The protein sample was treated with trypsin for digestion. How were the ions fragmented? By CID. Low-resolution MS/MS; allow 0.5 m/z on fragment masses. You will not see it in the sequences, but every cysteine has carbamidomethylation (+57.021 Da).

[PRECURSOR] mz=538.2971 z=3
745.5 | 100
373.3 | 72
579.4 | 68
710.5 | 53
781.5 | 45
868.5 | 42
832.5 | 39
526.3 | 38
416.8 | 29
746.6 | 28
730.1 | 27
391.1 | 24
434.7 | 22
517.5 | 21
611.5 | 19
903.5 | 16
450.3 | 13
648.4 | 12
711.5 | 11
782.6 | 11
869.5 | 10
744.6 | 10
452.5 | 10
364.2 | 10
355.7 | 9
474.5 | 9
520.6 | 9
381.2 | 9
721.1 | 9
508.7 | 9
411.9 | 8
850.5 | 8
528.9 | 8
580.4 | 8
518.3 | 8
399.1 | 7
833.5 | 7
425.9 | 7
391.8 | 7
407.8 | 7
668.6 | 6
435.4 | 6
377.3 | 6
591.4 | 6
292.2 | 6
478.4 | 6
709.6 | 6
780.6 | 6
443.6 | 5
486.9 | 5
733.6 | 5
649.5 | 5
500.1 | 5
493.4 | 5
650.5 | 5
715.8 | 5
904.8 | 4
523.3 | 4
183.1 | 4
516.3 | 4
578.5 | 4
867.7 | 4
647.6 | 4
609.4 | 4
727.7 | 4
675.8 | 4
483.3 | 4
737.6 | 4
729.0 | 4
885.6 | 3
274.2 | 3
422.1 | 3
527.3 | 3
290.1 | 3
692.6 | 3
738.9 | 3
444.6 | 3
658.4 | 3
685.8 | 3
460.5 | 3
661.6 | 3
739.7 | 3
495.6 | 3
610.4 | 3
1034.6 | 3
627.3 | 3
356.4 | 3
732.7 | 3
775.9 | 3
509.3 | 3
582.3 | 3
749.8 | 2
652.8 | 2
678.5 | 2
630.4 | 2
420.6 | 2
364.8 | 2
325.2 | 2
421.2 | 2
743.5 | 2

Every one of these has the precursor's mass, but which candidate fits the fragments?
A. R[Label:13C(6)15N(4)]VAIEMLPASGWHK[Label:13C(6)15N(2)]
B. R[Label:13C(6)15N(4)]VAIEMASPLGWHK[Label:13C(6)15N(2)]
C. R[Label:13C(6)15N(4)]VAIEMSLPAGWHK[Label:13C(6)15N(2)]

Answer: B
b and y ion matches: 16 for A, 24 for B and 15 for C.

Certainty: 0.99
Annotation:
274.2	y2-18
292.2	y2
355.7	b6(2+)
373.3	y6(2+)
391.1	b7(2+)
416.8	y7(2+)
434.7	b8(2+)
450.3	b4
452.5	y8(2+)
474.5	b9-18(2+)
478.4	y3
579.4	b5
580.4	b5 13C
648.4	y5
649.5	y5 13C
710.5	b6
711.5	b6 13C
721.1	b13-18(2+)
730.1	b13(2+)
745.5	y6
746.6	y6 13C
781.5	b7
782.6	b7 13C
832.5	y7
833.5	y7 13C
850.5	b8-18
868.5	b8
869.5	b8 13C
903.5	y8
1034.6	y9